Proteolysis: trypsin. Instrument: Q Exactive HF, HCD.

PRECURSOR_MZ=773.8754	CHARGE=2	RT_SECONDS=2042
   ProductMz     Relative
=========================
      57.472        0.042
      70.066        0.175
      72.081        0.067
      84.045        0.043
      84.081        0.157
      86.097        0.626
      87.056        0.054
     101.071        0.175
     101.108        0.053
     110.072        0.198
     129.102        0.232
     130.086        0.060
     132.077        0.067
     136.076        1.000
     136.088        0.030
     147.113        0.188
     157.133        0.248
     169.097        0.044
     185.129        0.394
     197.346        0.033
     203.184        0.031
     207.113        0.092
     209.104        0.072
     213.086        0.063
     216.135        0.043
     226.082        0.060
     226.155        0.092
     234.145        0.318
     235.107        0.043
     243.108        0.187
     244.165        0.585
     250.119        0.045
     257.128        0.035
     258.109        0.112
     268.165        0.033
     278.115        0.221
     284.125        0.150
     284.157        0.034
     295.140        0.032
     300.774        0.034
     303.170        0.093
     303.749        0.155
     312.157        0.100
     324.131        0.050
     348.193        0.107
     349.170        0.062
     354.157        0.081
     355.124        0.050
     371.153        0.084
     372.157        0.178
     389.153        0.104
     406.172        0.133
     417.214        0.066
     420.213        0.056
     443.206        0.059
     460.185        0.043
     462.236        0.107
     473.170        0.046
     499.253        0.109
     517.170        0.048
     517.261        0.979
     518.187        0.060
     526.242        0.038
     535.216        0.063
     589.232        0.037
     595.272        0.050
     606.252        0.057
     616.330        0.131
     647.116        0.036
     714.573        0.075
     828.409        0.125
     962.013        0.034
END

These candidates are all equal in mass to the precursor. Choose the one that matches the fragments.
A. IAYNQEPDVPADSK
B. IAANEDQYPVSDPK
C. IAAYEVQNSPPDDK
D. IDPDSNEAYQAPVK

Choose A, IAYNQEPDVPADSK. A count of matched b and y ions gives 10 for A, 4 for B, 2 for C and 1 for D.

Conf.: 0.99
Matched peaks: {"Imm-P": 70.066, "Imm-V": 72.081, "Imm-E-H2O": 84.045, "Imm-K-NH3": 84.081, "Imm-L/I": 86.097, "Imm-N": 87.056, "Imm-Q": 101.071, "Imm-K": 101.108, "y1-H2O": 129.102, "y1-NH3": 130.086, "Imm-Y": 136.076, "y1": 147.113, "a2": 157.133, "internal-PA": 169.097, "b2": 185.129, "internal-AY-CO": 207.113, "internal-PD": 213.086, "y2-H2O": 216.135, "y2": 234.145, "internal-AY": 235.107, "internal-NQ": 243.108, "internal-YN-CO": 250.119, "internal-QE": 258.109, "internal-VPA": 268.165, "internal-YN": 278.115, "internal-PAD": 284.125, "internal-PDV": 312.157, "b3": 348.193, "y3": 349.170, "internal-PADS": 371.153, "internal-YNQ": 406.172, "y4": 420.213, "b4": 462.236, "y5-H2O": 499.253, "y5": 517.261, "internal-YNQE": 535.216, "internal-PDVPAD": 595.272, "y6": 616.330, "y8": 828.409}